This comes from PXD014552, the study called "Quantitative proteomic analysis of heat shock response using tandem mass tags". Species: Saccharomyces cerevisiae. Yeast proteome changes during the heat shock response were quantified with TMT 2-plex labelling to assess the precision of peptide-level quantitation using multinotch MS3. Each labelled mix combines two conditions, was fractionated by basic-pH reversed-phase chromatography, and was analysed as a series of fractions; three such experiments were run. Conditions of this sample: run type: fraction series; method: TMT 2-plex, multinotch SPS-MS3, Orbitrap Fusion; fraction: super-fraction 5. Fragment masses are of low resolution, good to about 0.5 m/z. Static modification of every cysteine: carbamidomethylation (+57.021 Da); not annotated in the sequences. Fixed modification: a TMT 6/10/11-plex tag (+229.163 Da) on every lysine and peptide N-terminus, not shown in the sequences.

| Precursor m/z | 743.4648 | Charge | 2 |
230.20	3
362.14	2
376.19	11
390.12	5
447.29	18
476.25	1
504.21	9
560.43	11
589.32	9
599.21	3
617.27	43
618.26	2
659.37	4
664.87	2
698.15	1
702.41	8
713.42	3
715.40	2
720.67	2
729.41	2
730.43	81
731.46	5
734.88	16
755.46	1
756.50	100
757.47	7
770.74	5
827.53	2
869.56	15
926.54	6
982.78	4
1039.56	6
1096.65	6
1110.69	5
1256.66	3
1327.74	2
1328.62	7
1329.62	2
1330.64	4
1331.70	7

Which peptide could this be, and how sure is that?
CNLIPVIAK
Est. probability: 0.99

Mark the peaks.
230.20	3 none
362.14	2 a_1
376.19	11 y_1
390.12	5 b_1
447.29	18 y_2
476.25	1 a_2
504.21	9 b_2
560.43	11 y_3
589.32	9 a_3
599.21	3 b_3-H2O
617.27	43 b_3
618.26	2 b_3 13C
659.37	4 y_4
664.87	2 none
698.15	1 none
702.41	8 a_4
713.42	3 b_4-NH3
715.40	2 none
720.67	2 none
729.41	2 none
730.43	81 b_4
731.46	5 b_4 13C
734.88	16 none
755.46	1 none
756.50	100 y_5
757.47	7 y_5 13C
770.74	5 none
827.53	2 b_5
869.56	15 y_6
926.54	6 b_6
982.78	4 y_7
1039.56	6 b_7
1096.65	6 y_8
1110.69	5 b_8
1256.66	3 none
1327.74	2 none
1328.62	7 none
1329.62	2 none
1330.64	4 none
1331.70	7 none